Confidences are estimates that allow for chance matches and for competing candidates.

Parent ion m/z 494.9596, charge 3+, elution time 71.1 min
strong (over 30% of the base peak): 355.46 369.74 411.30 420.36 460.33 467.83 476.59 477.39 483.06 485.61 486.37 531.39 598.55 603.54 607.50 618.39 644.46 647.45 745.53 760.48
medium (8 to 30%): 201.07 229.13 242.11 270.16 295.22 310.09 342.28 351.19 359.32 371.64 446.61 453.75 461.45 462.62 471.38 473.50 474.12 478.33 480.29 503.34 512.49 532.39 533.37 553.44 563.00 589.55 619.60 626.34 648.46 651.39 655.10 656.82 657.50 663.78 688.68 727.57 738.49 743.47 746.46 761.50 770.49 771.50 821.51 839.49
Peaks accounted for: b2 or y2-H2O = 270.16; y3-NH3 = 342.28; y3 = 359.32; b6++ = 369.74; b7++ = 420.36; y4 = 460.33; y4 M+1 = 461.45; y9++ = 486.37; b9++ or b4 = 512.49; y5 = 531.39; y5 M+1 = 532.39; b10++ = 563.00; b11-H2O++ = 589.55; b11++ = 598.55; y11++ = 607.50; y6 = 644.46; b12++ or y12-H2O++ = 655.10; b6 = 738.49; y7 = 745.53; y7 M+1 = 746.46; b7-H2O = 821.51; b7 = 839.49
Leading candidate: (+57.02)-VIKNPETIATAIR (moderate)

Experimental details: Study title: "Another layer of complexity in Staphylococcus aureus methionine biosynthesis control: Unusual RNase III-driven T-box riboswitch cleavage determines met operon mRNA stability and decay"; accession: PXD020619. Organism: Staphylococcus aureus subsp. aureus str. Newman. Proteolytic enzyme: trypsin. Fragmentation technique: CID. Fragment m/z values are accurate only to about 0.5.